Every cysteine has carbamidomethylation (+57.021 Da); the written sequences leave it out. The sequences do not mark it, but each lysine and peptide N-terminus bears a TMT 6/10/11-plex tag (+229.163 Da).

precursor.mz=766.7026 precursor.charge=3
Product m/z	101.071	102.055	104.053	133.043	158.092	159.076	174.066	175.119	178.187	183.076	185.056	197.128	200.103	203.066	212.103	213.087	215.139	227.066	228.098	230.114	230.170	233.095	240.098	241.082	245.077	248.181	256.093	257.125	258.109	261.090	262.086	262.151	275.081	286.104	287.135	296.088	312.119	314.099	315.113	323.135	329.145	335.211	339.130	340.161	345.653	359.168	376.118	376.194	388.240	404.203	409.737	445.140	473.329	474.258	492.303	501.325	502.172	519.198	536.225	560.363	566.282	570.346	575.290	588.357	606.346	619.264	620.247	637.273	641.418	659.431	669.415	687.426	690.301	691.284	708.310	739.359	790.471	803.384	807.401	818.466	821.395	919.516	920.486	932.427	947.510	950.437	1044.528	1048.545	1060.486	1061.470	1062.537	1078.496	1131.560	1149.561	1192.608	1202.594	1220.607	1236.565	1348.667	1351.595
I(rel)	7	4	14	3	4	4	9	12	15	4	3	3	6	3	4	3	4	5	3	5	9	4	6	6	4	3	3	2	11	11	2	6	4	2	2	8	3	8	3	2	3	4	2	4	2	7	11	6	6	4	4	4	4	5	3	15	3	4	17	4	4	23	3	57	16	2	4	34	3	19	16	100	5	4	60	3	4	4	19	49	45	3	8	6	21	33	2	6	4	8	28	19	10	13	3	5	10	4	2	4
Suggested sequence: GTLSVMEDSAQEIATCNSR
Match confidence: very high
Also possible: none
Mods: only the fixed ones; Explained intensity: 82%; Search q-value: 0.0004; Source protein: Basal cell adhesion molecule (BCAM, P50895); Residues: 157-175
Peak annotations: 101.071 Imm-Q, 102.055 Imm-E, 104.053 Imm-M, 133.043 Imm-C(cam), 158.092 y1-NH3, 159.076 internal SA, 175.119 y1, 185.056 internal DS-H2O, 197.128 internal TL-H2O, 200.103 internal AQ, 203.066 internal DS, 215.139 internal TL, 227.066 internal ED-H2O, 230.114 internal QE-CO, 230.170 cleaved tag, 233.095 internal ME-CO, 240.098 internal QE-H2O, 245.077 internal ED, 258.109 internal QE, 261.090 internal ME, 262.086 internal TC, 262.151 y2, 275.081 internal CN, 287.135 internal SAQ, 329.145 internal AQE, 345.653 y6-H2O++, 359.168 y3-NH3, 376.118 internal MED, 376.194 y3, 388.240 b2, 473.329 a3, 501.325 b3, 519.198 y4-NH3, 536.225 y4, 560.363 a4, 570.346 b4-H2O, 588.357 b4, 619.264 y5-H2O, 620.247 y5-NH3, 637.273 y5, 659.431 a5, 669.415 b5-H2O, 687.426 b5, 690.301 y6-H2O, 691.284 y6-NH3, 708.310 y6, 790.471 a6, 803.384 y7-H2O, 818.466 b6, 821.395 y7, 919.516 a7, 932.427 y8-H2O, 947.510 b7, 950.437 y8, 1044.528 b8-H2O, 1060.486 y9-H2O, 1061.470 y9-NH3, 1062.537 b8, 1078.496 y9, 1131.560 b9-H2O, 1149.561 b9, 1192.608 a10, 1202.594 b10-H2O, 1220.607 b10, 1236.565 y11, 1348.667 b11, 1351.595 y12

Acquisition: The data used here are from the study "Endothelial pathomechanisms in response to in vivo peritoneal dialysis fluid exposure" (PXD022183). The sample was obtained from Homo sapiens. The proteins underwent trypsin digestion. Spectra from Q Exactive, fragmentation method HCD.